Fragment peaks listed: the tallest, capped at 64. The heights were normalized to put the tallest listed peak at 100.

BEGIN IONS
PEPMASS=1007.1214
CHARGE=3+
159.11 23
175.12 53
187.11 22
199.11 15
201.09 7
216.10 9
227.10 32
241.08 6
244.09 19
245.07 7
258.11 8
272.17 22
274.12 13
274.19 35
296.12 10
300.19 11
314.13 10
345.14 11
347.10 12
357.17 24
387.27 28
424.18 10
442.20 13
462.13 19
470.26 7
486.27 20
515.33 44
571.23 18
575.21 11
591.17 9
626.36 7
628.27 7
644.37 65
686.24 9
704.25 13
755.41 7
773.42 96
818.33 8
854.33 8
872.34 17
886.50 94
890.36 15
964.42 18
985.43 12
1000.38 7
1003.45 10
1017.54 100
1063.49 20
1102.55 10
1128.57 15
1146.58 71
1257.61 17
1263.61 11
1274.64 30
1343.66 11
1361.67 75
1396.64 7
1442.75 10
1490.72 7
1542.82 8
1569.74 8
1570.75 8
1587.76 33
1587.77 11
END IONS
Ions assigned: y1 175.12, y2 274.19, y3 387.27, y4 515.33, y5 644.37, y6 773.42, y7 886.50, y8 1017.54, y9 1146.58, y10 1274.64, y11 1361.67, y12 1490.72, y13 1587.77, b2 187.11, b3 300.19, b8 890.36, b9 1003.45, y5-H2O 626.36, y9-H2O 1128.57, y10-NH3 1257.61, y11-H2O 1343.66, y13-NH3 1570.75, b8-H2O 872.34, b9-H2O 985.43, a2 159.11, int PE-CO 199.11, int AE 201.09, int SQ 216.10, int PE 227.10, int QE 258.11, int LC[Carbamidomethyl] 274.12, int PES-H2O 296.12, int PES 314.13, int ESQ 345.14, int C[Carbamidomethyl]GE 347.10, int PESQ 442.20, int C[Carbamidomethyl]GED 462.13, int EQLV 470.26, int PESQE 571.23
Ranked matches:
* SVLC[Carbamidomethyl]GEDEIAEDNPESQEMLEEQLVR, probability 99%
Formula: C123H199N33O51S2
Monoisotopic mass: 3018.3434 Da
Mass error: -0.3 ppm
Explained intensity: 77%
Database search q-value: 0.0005
Stretches of unproven order: S1-V2, C4-E8, A10-N13

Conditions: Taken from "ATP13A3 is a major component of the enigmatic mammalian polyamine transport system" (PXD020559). Taxonomy: Cricetulus griseus. Experimental condition: strain: CHO cells; material: cells; extract: membrane fraction. Proteins were cut into peptides with trypsin. Instrument used: Q Exactive HF. Fragment peaks have been charge-reduced to 1+ wherever their charge could be determined.